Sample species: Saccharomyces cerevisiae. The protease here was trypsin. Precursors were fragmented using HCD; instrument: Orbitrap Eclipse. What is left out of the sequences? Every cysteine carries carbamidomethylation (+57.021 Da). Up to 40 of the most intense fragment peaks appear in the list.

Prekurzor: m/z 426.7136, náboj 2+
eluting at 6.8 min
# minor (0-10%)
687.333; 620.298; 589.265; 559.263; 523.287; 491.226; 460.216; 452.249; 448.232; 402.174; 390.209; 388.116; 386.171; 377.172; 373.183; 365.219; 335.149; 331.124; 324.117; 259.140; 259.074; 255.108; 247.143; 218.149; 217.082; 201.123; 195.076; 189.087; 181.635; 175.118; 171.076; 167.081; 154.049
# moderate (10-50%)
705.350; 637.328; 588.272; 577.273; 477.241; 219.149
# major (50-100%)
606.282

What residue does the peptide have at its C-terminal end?
Arginine (R).

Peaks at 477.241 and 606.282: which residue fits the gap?
Observed difference: 129.041. Matching residue: glutamate (E). Residue mass: 129.043.

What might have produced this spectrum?
- FVESNTR (prob. 99%)

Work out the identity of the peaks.
175.12 → y1
189.09 → internal ES-CO
217.08 → internal ES
219.15 → a2
247.14 → b2
259.14 → y2-NH3
331.12 → internal ESN
373.18 → y3-NH3
390.21 → y3
460.22 → y4-NH3
477.24 → y4
588.27 → y5-H2O
606.28 → y5
705.35 → y6

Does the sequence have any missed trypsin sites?
Zero missed sites.

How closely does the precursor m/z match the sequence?
Theoretical m/z = 426.7141, thus error = -1.3 ppm.

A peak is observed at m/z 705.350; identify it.
You are looking at y6 at m/z 705.350, which corresponds to the last 6 residues (VESNTR), charge 1+.